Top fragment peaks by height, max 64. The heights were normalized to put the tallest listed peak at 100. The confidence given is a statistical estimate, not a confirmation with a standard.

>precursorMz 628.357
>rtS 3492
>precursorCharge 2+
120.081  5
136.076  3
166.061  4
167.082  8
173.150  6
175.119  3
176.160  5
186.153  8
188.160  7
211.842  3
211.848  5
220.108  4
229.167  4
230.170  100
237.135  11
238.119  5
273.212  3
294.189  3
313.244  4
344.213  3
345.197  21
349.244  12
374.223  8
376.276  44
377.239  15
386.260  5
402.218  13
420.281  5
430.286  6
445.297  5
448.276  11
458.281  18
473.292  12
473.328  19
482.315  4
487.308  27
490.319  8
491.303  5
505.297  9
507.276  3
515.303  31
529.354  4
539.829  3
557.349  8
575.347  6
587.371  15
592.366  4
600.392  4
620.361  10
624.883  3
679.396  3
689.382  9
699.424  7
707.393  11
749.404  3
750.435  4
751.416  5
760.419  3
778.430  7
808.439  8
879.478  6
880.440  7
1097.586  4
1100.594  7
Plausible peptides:
1. (+229.16)-FAGPYDK(+229.16): 0.99
Modified residues: a TMT 6/10/11-plex tag on the N-terminus and a TMT 6/10/11-plex tag on K7 | Elemental formula: C54[13C]8H92N10[15N]2O15 | Theoretical neutral mass: 1254.7014 Da | Explained intensity: 40% | Bond coverage: 5 of 6 | From protein: Uricase (Uox, P25688) | Organism: Mus musculus | Observed mass: 1254.699 Da | Stretches of unproven order: P4-Y5
What each peak is: [(376.28, "y1"), (491.30, "y2"), (751.42, "y4"), (808.44, "y5"), (879.48, "y6"), (377.24, "b1"), (448.28, "b2"), (505.30, "b3"), (880.44, "b6"), (473.29, "y2-H2O"), (349.24, "a1"), (420.28, "a2"), (120.08, "imm. F"), (136.08, "imm. Y"), (230.17, "intact tag")]

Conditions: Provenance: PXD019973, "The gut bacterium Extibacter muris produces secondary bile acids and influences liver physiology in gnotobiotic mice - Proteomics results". This one is from Mus musculus. Sample conditions: material: liver. The enzyme used for digestion was trypsin. Which instrument? Q Exactive HF.